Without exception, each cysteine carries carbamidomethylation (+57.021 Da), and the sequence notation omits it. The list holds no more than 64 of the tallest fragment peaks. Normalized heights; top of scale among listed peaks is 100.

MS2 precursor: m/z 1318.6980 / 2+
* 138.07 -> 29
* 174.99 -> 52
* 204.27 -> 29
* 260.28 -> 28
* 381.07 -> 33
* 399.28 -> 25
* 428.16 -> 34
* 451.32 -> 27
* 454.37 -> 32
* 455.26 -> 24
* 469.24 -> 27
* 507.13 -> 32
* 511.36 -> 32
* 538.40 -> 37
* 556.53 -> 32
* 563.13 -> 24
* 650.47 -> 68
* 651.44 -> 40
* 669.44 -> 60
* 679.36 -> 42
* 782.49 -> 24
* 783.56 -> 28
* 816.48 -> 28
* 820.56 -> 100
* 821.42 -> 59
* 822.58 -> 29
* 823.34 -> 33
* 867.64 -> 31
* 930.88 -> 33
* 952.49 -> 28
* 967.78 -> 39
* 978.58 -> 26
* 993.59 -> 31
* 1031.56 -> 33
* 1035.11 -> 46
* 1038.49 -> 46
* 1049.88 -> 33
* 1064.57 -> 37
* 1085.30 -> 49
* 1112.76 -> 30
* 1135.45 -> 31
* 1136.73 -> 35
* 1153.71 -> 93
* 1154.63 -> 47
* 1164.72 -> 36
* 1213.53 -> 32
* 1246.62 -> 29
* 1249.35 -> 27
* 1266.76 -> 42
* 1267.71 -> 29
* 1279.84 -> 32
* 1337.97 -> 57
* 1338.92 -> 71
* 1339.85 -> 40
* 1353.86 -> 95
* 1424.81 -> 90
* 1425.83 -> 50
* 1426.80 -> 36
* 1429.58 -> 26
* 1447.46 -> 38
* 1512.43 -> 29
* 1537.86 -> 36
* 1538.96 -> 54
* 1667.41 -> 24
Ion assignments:
260.28  b3
469.24  b5-H2O
650.47  y6
669.44  b7-H2O
782.49  b8-H2O
783.56  b8-NH3
820.56  y8
821.42  y8 iso1
967.78  y9
1153.71  y11
1154.63  y11 iso1
1266.76  y12
1267.71  y12 iso1
1353.86  y13
1424.81  y14
1425.83  y14 iso1
1537.86  y15
Assignment: SATINSILGNQIASIDAFGLSTTSVR - 90%
Formula: C113H190N32O40
Cleavages seen: 9 of 25
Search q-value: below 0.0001
Neutral mass: 2635.381 Da
Order taken from the database: S1-T3, I4-Q11, D16-A17, G19-L20, S21-R26

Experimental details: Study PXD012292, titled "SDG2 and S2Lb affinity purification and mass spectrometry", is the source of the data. The material is from Arabidopsis thaliana. Recorded for this sample: material: seedlings; time: 10 days old. Enzyme used for proteolysis: trypsin. Analysis was carried out on Orbitrap Fusion. Low-resolution MS/MS; allow 0.5 m/z on fragment masses.